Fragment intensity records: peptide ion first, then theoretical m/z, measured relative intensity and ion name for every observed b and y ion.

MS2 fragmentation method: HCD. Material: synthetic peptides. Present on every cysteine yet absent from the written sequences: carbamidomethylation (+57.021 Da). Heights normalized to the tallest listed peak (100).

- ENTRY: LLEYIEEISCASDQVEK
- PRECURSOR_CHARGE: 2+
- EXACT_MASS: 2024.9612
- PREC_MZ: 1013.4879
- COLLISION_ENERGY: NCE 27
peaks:
1023.4412 <100> "y9"
1394.6104 <56> "y12"
356.2180 <35> "b3"
1265.5677 <35> "y11"
519.2813 <34> "b4"
227.1754 <31> "b2"
1136.5253 <28> "y10"
890.4506 <26> "b7"
936.4091 <22> "y8"
1507.6945 <22> "y13"
705.3414 <20> "y6"
776.3785 <14> "y7"
632.3654 <13> "b5"
503.2824 <10> "y4"
618.3093 <9> "y5"
761.4080 <9> "b6"
276.1554 <8> "y2"
1003.5347 <8> "b8"
375.2238 <7> "y3"
147.1128 <3> "y1"
1799.8004 <3> "y15"
$$$$

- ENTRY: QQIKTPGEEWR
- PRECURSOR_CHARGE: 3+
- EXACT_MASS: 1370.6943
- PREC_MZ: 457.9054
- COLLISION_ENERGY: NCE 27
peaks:
387.1825 <100> "y6++"
773.3577 <61> "y6"
676.3049 <49> "y5"
361.1983 <43> "y2"
490.2408 <38> "y3"
501.7538 <35> "y8++"
619.2834 <22> "y4"
558.2958 <17> "y9++"
437.7063 <15> "y7++"
874.4053 <14> "y7"
175.1190 <12> "y1"
257.1244 <6> "b2"
622.3251 <5> "y10++"
370.2085 <1> "b3"
599.3511 <1> "b5"
245.6241 <1> "y3++"
1002.5003 <1> "y8"
310.1454 <1> "y4++"
181.1028 <1> "y2++"
$$$$

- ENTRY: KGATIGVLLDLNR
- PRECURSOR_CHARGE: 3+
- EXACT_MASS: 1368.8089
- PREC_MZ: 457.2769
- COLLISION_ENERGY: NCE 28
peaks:
517.2729 <100> "y4"
627.3824 <87> "b7"
630.3569 <75> "y5"
740.4665 <44> "b8"
528.3140 <33> "b6"
402.2459 <29> "y3"
743.4410 <19> "y6"
315.6821 <10> "y5++"
289.1619 <7> "y2"
372.2242 <6> "y6++"
471.2926 <5> "b5"
314.1949 <3> "b7++"
370.7369 <3> "b8++"
175.1190 <3> "y1"
358.2085 <2> "b4"
968.5775 <2> "b10"
264.6606 <2> "b6++"
853.5505 <1> "b9"
259.1401 <1> "y4++"
427.2789 <1> "b9++"
257.1608 <1> "b3"
899.5309 <1> "y8"
842.5094 <1> "y7"
201.6266 <1> "y3++"
421.7584 <1> "y7++"
$$$$

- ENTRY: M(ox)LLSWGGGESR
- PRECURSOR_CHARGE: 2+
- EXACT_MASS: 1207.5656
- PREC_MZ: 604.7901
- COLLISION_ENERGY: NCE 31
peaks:
835.3693 <100> "y8"
948.4534 <63> "y9"
562.2579 <54> "y6"
261.1267 <48> "b2"
374.2108 <45> "b3"
748.3373 <39> "y7"
262.1510 <10> "y2"
505.2365 <10> "y5"
1061.5375 <6> "y10"
175.1190 <6> "y1"
461.2428 <4> "b4"
448.2150 <2> "y4"
374.6723 <1> "y7++"
$$$$

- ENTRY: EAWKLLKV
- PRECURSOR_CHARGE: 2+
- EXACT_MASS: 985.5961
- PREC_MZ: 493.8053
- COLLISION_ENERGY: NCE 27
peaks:
435.2658 <100> "b7++"
246.1812 <97> "y2"
786.5236 <77> "y6"
600.4443 <66> "y5"
393.7654 <58> "y6++"
741.4294 <55> "b6"
472.3493 <51> "y4"
429.2840 <49> "y7++"
118.0863 <40> "y1"
201.0870 <37> "b2"
628.3453 <33> "b5"
359.2653 <29> "y3"
869.5244 <27> "b7"
387.1663 <15> "b3"
515.2612 <12> "b4"
857.5607 <10> "y7"
300.7258 <3> "y5++"
$$$$

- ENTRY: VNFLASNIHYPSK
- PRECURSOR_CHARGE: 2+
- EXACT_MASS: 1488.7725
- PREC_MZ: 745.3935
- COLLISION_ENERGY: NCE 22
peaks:
331.1976 <100> "y3"
1016.5160 <88> "y9"
1159.5895 <80> "b10"
638.8379 <69> "y11++"
361.1870 <63> "b3"
945.4789 <61> "y8"
494.2609 <56> "y4"
214.1186 <41> "b2"
1129.6000 <34> "y10"
996.5261 <32> "b9"
695.8593 <27> "y12++"
631.3198 <23> "y5"
474.2711 <19> "b4"
1276.6685 <17> "y11"
859.4672 <16> "b8"
545.3082 <14> "b5"
858.4468 <12> "y7"
147.1128 <12> "y1"
565.3036 <11> "y10++"
234.1448 <6> "y2"
1343.6743 <5> "b12"
$$$$